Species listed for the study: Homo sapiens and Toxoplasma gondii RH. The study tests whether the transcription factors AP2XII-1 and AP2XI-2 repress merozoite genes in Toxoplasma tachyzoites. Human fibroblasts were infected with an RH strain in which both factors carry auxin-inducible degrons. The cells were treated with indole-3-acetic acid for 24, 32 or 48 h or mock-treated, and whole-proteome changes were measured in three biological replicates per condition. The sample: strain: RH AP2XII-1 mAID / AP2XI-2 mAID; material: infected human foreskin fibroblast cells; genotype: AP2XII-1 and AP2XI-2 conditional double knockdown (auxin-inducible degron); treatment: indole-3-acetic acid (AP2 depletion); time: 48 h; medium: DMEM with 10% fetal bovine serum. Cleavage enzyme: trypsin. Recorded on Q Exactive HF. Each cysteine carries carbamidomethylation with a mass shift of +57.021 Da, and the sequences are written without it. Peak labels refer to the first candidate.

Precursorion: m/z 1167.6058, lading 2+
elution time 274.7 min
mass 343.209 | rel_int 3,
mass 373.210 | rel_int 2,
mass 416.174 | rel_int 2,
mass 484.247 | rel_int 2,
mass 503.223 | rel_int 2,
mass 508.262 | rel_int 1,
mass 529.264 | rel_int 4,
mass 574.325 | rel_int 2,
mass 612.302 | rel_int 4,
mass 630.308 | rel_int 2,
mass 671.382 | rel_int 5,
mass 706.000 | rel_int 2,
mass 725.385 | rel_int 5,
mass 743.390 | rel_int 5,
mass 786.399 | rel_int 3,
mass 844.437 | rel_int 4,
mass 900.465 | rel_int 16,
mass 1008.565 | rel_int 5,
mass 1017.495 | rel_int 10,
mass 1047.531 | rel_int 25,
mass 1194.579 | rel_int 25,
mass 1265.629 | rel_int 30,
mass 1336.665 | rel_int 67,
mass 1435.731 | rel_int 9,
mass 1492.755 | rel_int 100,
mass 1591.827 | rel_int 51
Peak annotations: 343.209 y3; 671.382 y6; 900.465 y9; 1047.531 y10; 1194.579 y11; 1265.629 y12; 1336.665 y13; 1435.731 y14; 1492.755 y15; 1591.827 y16; 373.210 b4; 630.308 b6; 743.390 b7; 844.437 y17-NH3^2; 484.247 b5-H2O; 612.302 b6-H2O; 725.385 b7-H2O
Call: TITGEQLVGVAAFFGGDSQLPAR (0.90)
Formula: C104H164N28O33
Calculated monoisotopic mass: 2333.2016 Da
Explained intensity: 92%
Cleavages seen: 12 of 22
Species: Toxoplasma gondii
Neutral mass: 2333.197 Da